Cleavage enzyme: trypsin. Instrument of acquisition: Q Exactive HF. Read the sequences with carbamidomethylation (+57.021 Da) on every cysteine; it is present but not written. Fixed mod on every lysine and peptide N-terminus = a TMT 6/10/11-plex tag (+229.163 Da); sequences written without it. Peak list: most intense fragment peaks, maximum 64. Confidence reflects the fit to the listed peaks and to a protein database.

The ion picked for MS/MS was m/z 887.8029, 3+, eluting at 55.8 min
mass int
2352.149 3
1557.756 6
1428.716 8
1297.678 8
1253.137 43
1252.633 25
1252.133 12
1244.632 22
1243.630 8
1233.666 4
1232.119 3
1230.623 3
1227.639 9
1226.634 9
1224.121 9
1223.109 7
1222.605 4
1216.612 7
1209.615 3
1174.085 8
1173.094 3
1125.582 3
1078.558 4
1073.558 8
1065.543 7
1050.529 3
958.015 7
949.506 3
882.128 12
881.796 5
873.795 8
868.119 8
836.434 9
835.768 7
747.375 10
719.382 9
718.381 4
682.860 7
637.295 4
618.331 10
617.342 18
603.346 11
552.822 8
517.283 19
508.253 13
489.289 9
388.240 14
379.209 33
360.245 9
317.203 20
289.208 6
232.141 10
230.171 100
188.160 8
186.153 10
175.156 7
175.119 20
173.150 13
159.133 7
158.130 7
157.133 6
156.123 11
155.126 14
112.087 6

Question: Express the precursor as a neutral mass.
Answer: 2660.387 Da, calculated as (m/z − 1.00728) × 3.

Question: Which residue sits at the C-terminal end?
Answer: Arginine, written R.

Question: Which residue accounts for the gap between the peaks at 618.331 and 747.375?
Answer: The separation is 129.044, consistent with glutamate (E) at residue mass 129.043.

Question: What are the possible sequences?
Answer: SAETEKEMATMKEEFGR
Match confidence: confident

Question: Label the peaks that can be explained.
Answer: {"Imm-R-NH3": 112.087, "y1": 175.119, "tag ion": 230.171, "y2": 232.141, "a1": 289.208, "b1": 317.203, "a2": 360.245, "y3": 379.209, "b2": 388.240, "a3": 489.289, "y4": 508.253, "b3": 517.283, "b6++": 552.822, "b7++": 617.342, "b4": 618.331, "y5": 637.295, "b8++": 682.860, "b9++": 718.381, "a5": 719.382, "b5": 747.375, "prec-H2O+++": 881.796, "prec-NH3+++": 882.128, "y12-NH3++": 949.506, "y12++": 958.015, "y16++": 1173.094, "y8-NH3": 1209.615, "y8": 1226.634, "y8 iso1": 1227.639, "b7": 1233.666, "y9": 1297.678, "y10": 1428.716, "y11": 1557.756}

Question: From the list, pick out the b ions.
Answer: b1, b2, b3, b4, b5, b6, b7, b8 and b9.

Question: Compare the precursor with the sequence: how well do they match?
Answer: Calculation gives m/z 887.7992, hence an error of +4.1 ppm.

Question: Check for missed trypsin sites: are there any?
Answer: Missed cleavage count: 2; located after K6 and K12.

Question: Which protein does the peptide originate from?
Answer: Myosin-7 (Myh7, Q91Z83), residues 842 to 858.